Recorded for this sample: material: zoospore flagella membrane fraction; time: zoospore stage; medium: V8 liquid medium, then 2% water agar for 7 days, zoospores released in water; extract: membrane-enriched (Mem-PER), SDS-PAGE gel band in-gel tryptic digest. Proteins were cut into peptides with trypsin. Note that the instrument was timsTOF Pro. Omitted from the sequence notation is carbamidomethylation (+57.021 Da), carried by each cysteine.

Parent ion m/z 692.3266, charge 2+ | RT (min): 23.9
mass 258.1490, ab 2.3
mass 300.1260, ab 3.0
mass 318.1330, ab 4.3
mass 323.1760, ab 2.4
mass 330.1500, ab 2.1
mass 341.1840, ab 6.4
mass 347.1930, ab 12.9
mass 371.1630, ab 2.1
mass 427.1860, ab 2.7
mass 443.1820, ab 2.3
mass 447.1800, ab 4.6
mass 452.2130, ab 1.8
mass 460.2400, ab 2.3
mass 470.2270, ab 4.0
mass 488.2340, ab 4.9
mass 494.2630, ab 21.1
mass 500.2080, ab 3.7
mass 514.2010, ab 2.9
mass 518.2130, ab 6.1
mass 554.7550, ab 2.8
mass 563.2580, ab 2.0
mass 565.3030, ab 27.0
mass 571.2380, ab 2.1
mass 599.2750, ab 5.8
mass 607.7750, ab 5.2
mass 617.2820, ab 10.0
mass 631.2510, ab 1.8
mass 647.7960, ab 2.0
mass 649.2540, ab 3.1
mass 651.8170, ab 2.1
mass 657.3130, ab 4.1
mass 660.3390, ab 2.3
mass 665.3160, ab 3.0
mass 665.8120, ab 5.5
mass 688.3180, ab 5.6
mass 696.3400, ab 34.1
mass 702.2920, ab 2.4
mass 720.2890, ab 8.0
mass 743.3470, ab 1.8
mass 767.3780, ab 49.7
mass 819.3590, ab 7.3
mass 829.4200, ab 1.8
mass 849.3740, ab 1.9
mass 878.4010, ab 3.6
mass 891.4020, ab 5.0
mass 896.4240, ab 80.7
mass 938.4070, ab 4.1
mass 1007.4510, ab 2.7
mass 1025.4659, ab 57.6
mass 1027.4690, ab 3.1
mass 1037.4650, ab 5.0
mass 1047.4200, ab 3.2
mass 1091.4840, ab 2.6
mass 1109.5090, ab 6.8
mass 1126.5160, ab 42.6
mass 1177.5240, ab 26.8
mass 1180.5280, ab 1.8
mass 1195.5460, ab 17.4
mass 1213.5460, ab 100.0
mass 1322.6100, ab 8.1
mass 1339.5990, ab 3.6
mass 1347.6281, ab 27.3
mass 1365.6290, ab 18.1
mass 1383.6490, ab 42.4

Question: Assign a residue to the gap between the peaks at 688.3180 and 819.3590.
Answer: Gap 131.0410: methionine (M), residue mass 131.0405.

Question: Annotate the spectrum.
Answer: 347.1930 (y(3)) | 494.2630 (y(4)) | 565.3030 (y(5)) | 696.3400 (y(6)) | 767.3780 (y(7)) | 896.4240 (y(8)) | 1025.4659 (y(9)) | 1126.5160 (y(10)) | 1213.5460 (y(11)) | 258.1490 (b(3)) | 488.2340 (b(5)) | 617.2820 (b(6)) | 688.3180 (b(7)) | 819.3590 (b(8)) | 1037.4650 (b(10)) | 878.4010 (y(8)-H2O) | 1007.4510 (y(9)-H2O) | 554.7550 (y(10)-H2O^2+) | 1195.5460 (y(11)-H2O) | 341.1840 (b(4)-H2O) | 470.2270 (b(5)-H2O) | 599.2750 (b(6)-H2O) | 460.2400 (a(5)) | 1383.6490 (parent) | 318.1330 (internal-STE)

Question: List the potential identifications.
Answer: AVSTEEAMAFAEK (99%)